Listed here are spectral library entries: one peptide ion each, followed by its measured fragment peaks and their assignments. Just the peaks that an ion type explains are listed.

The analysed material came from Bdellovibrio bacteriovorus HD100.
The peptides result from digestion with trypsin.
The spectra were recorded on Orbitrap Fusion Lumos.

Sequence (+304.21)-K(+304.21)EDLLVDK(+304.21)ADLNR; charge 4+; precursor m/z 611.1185
305.214 ... 16 = whole tag
369.262 ... 9 = b1++
402.245 ... 100 = y3
491.296 ... 81 = b3++
510.808 ... 48 = y6++
517.271 ... 9 = y4
547.837 ... 27 = b4++
588.308 ... 10 = y5
604.380 ... 29 = b5++
606.863 ... 13 = prec-NH3++++
680.742 ... 56 = b10+++
730.940 ... 39 = y10++
852.979 ... 10 = y12++
1135.637 ... 10 = y7
ID confidence: high, 99%

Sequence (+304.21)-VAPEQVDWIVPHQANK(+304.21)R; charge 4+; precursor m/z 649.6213
159.091 ... 23 = W immonium
227.102 ... 7 = int(PE)
235.119 ... 4 = int(PH)
272.175 ... 6 = int(WI-CO)
274.118 ... 4 = int(DW-CO)
300.170 ... 4 = int(WI)
302.113 ... 14 = int(DW)
353.210 ... 4 = y6+++
355.160 ... 13 = int(PEQ)
376.287 ... 4 = a1
385.561 ... 6 = y7+++
401.181 ... 4 = int(VDW)
404.282 ... 28 = b1
415.197 ... 7 = int(DWI)
475.319 ... 88 = b2
529.312 ... 9 = y6++
569.255 ... 5 = int(PEQVD)
569.325 ... 5 = y7-NH3++
577.838 ... 100 = y7++
627.372 ... 39 = y8++
673.416 ... 4 = a4
683.914 ... 22 = y9++
701.414 ... 36 = b4
776.953 ... 14 = y10++
792.500 ... 4 = y4
829.472 ... 24 = b5
834.466 ... 17 = y11++
884.001 ... 4 = y12++
920.558 ... 4 = y5
1043.567 ... 22 = b7
1154.669 ... 28 = y7
ID confidence: high, 99%

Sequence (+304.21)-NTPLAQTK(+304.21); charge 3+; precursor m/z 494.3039
305.214 ... 12 = whole tag
419.257 ... 13 = b1
451.319 ... 41 = y1
502.294 ... 23 = b2-H2O
520.304 ... 100 = b2
552.366 ... 45 = y2
589.363 ... 22 = a3
730.442 ... 28 = b4
801.478 ... 11 = b5
ID confidence: high, 99%

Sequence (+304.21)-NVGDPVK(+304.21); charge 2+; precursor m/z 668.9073
305.215 ... 7 = whole tag
391.262 ... 3 = a1
419.257 ... 25 = b1
451.319 ... 36 = y1
490.326 ... 9 = a2
518.325 ... 15 = b2
550.390 ... 4 = y2
575.346 ... 6 = b3
647.440 ... 100 = y3
659.898 ... 2 = prec-H2O++
660.393 ... 7 = prec-NH3++
690.373 ... 91 = b4
762.467 ... 4 = y4
787.428 ... 3 = b5
819.489 ... 13 = y5
858.501 ... 3 = a6
886.493 ... 11 = b6
918.554 ... 6 = y6
ID confidence: high, 99%